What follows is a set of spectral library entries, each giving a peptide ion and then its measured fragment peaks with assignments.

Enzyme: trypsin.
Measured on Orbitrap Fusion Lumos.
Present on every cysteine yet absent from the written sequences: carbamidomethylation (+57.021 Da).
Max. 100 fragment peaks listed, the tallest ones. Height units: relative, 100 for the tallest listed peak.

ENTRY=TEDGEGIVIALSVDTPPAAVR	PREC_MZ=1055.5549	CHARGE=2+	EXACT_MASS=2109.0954
#peak_mz,INTENSITY [%],Ion
104.525,1,
108.440,1,
134.256,2,
136.075,3,
143.118,3,
152.351,2,
159.091,4,
173.055,2,internal DG
175.119,14,y1
178.189,5,
185.093,3,
187.071,8,internal GE
192.359,2,
203.103,5,a2
227.066,2,
230.130,2,
231.097,6,b2
244.093,8,internal GEG
249.159,2,
270.179,2,internal GIV
274.187,4,y2
277.154,6,
284.090,3,internal EDG-H2O
302.098,7,internal EDG
328.114,3,b3-H2O
329.184,6,
341.108,3,
345.224,5,y3
346.123,10,b3
348.191,4,
357.174,4,internal GEGI
359.120,10,internal DGEG
385.135,4,b4-H2O
403.145,4,b4
413.132,3,
414.184,2,
421.189,2,
436.257,3,internal PPAAV
442.158,4,
444.206,4,
454.195,3,
456.247,2,
470.150,4,
472.205,6,
496.166,4,
513.317,3,y5
514.177,10,b5-H2O
532.190,5,b5
545.144,2,
550.336,5,
553.181,4,
555.241,4,
571.191,16,b6-H2O
589.215,9,b6
593.343,13,y6-NH3
600.252,9,
610.367,56,y6
636.337,3,
656.290,5,
657.281,3,
666.273,5,
667.392,11,
674.298,9,a7
684.280,22,b7-H2O
688.271,3,
702.291,13,b7
711.414,100,y7
755.353,3,
765.351,3,
773.351,4,
783.348,13,b8-H2O
801.363,6,b8
826.444,24,y8
854.393,2,
872.406,3,
896.440,4,b9-H2O
925.501,16,y9
926.520,5,
967.470,2,b10-H2O
969.520,3,
994.545,2,
1012.539,71,y10
1081.584,3,
1121.531,3,
1125.620,52,y11
1153.653,3,
1185.594,4,b12
1196.663,96,y12
1266.686,2,
1291.735,2,y13-H2O
1299.631,3,
1309.744,86,y13
1408.810,72,y14
1414.655,5,
1521.909,5,y15
1577.720,6,
1578.913,14,y16
1941.804,2,
Posterior probability: 0.99